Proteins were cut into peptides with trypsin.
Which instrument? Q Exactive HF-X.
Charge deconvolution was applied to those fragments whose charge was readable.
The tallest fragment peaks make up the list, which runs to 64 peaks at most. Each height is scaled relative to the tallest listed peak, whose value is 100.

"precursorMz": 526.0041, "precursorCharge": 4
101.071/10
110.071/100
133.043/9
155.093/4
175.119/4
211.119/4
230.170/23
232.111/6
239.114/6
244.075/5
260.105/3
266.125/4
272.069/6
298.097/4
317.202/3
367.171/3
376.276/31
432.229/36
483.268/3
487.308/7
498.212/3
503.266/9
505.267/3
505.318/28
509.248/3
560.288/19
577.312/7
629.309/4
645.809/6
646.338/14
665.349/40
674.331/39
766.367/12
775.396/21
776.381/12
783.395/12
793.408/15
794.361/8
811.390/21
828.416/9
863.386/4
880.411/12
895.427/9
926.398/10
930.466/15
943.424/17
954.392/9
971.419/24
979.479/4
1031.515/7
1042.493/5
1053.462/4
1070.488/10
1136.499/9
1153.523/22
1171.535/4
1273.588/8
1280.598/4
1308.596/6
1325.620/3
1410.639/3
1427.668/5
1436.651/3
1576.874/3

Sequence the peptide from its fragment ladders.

Since the precursor at m/z 526.0041 has charge 4+, its neutral mass is 2099.987 Da.

y fragments, read from the C-terminus, starting with one water and one proton (19.018):
y1 376.276: +357.258 = K(+229.16)
y2 505.318: +129.042 = E
y3 665.349: +160.031 = C(+57.02)
y4 793.408: +128.059 = Q
y5 930.466: +137.058 = H
y6 1031.515: +101.049 = T
y? 1427.668: +396.153 = an unassigned stretch
Remaining mass between the last y ion and MH+: 673.33 = an unassigned stretch

b series read N-terminus first; origin at a proton (1.007):
b1 317.202: +316.195 = S with the terminal +229.16
b2 432.229: +115.027 = D
b3 503.266: +71.037 = A
b4 560.288: +57.022 = G
b5 674.331: +114.043 = N
b6 811.390: +137.059 = H
b7 971.419: +160.029 = C(+57.02)
b8 1070.488: +99.069 = V
b9 1171.535: +101.047 = T
b10 1308.596: +137.061 = H
b11 1436.651: +128.055 = Q
Step from the final b ion to the whole peptide (MH+ - H2O): 646.33 = an unassigned stretch

[TMT6plex]-SDAGNHC[Carbamidomethyl]VTHQC[Carbamidomethyl]EK[TMT6plex], calculated mass 2099.988 Da, is the peptide that was matched.

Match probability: 99%
Annotated peaks: 376.28 = y1 | 505.32 = y2 | 665.35 = y3 | 793.41 = y4 | 930.47 = y5 | 1031.52 = y6 | 645.81 = y8++ | 1427.67 = y9 | 317.20 = b1 | 432.23 = b2 | 503.27 = b3 | 560.29 = b4 | 674.33 = b5 | 811.39 = b6 | 971.42 = b7 | 1070.49 = b8 | 1171.54 = b9 | 1308.60 = b10 | 1436.65 = b11 | 487.31 = y2-H2O | 775.40 = y4-H2O | 776.38 = y4-NH3 | 1273.59 = y8-NH3 | 1410.64 = y9-NH3 | 794.36 = b6-NH3 | 954.39 = b7-NH3 | 1053.46 = b8-NH3 | 1153.52 = b9-H2O | 646.34 = a5 | 783.40 = a6 | 943.42 = a7 | 1042.49 = a8 | 1280.60 = a10 | 211.12 = int(TH-CO) | 232.11 = int(C[Carbamidomethyl]V-CO) | 239.11 = int(TH) | 260.11 = int(C[Carbamidomethyl]V) | 266.13 = int(HQ) | 298.10 = int(HC[Carbamidomethyl]) | 367.17 = int(THQ) | 498.21 = int(HC[Carbamidomethyl]VT) | 101.07 = imm(Q) | 110.07 = imm(H) | 133.04 = imm(C(cam)) | 230.17 = cleaved tag